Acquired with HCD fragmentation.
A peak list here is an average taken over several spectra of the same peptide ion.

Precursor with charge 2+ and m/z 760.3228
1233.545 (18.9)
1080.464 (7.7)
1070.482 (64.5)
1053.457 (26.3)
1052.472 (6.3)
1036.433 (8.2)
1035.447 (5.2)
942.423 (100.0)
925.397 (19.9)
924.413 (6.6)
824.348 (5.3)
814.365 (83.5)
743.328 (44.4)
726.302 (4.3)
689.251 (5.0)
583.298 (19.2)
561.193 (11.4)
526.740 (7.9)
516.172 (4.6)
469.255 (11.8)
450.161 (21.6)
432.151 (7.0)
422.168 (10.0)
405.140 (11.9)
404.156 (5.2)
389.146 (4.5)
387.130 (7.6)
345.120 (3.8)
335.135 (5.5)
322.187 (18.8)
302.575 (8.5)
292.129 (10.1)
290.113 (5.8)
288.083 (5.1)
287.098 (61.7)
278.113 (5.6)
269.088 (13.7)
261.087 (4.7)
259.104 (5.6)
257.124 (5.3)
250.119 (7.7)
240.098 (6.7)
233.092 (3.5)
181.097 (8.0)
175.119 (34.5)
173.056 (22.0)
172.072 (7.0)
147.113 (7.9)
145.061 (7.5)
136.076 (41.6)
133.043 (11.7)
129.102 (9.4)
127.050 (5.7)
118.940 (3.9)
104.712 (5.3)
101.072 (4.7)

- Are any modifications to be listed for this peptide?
  The answer is yes: carbamidomethylation on C8.

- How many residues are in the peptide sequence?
  Residue count: 12.

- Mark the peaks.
    101.072 immonium Q
  133.043 immonium C(cam)
  136.076 immonium Y
  145.061 a(2)
  172.072 internal GN
  173.056 b(2)
  175.119 y(1)
  250.119 internal NY-CO
  257.124 internal QQ
  259.104 a(3)
  269.088 b(3)-H2O
  278.113 internal NY
  287.098 b(3)
  292.129 internal YQ
  322.187 y(2)
  335.135 internal GNY
  422.168 a(4)
  432.151 b(4)-H2O
  450.161 b(4)
  469.255 y(3)
  561.193 b(5)-NH3
  583.298 y(4)
  689.251 b(6)-NH3
  726.302 y(5)-NH3
  743.328 y(5)
  814.365 y(6)
  925.397 y(7)-NH3
  942.423 y(7)
  1053.457 y(8)-NH3
  1070.482 y(8)
  1233.545 y(9)

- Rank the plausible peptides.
    DGNYQQAC(+57.02)NFFR, confident, 99%

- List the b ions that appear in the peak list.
  b2, b3 and b4.

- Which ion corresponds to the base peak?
  The ion y(7) accounts for m/z 942.423: the last 7 residues (QACNFFR), charge 1+.